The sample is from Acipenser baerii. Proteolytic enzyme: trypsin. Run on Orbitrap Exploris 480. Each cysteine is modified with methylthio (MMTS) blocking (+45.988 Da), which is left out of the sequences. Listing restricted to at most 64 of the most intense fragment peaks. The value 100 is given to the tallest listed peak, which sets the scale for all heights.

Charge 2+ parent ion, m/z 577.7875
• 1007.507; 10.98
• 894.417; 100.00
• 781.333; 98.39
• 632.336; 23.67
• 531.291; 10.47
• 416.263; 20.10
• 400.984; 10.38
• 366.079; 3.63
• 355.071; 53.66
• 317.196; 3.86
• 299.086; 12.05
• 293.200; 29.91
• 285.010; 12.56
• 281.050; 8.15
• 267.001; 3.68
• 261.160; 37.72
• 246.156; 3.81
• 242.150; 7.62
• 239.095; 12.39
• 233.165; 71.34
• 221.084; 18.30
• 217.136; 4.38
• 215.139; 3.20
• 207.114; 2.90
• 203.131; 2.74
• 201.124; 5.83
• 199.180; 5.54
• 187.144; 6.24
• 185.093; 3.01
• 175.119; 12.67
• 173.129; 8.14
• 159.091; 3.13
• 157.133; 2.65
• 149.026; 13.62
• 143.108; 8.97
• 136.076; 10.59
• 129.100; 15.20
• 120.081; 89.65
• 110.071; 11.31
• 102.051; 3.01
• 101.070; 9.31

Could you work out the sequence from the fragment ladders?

Precursor m/z 577.7875, charge 2+, neutral mass 1153.560 Da.

y ions read from the C-terminal end; the starting point is water plus a proton (19.018):
y1 175.119: +156.101 = R
y2 246.156: +71.037 = A
y3 317.196: +71.040 = A
y4 416.263: +99.067 = V
y5 531.291: +115.028 = D
y6 632.336: +101.045 = T
y7 781.333: +148.997 = C(+45.99)
y8 894.417: +113.084 = L/I
y9 1007.507: +113.090 = L/I
From the final y ion to the whole peptide (MH+): 147.06 = F

The peptide matched here is FLICTDVAAR; its mass is calculated as 1153.562 Da. Telling L from I takes more than these masses.

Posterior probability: 0.99
Marked peaks: immonium F 120.08, y1 175.12, a2 233.17, internal VAA 242.15, y2 246.16, b2 261.16, y3 317.20, internal CTD 366.08, y4 416.26, y5 531.29, y6 632.34, y7 781.33, y8 894.42, y9 1007.51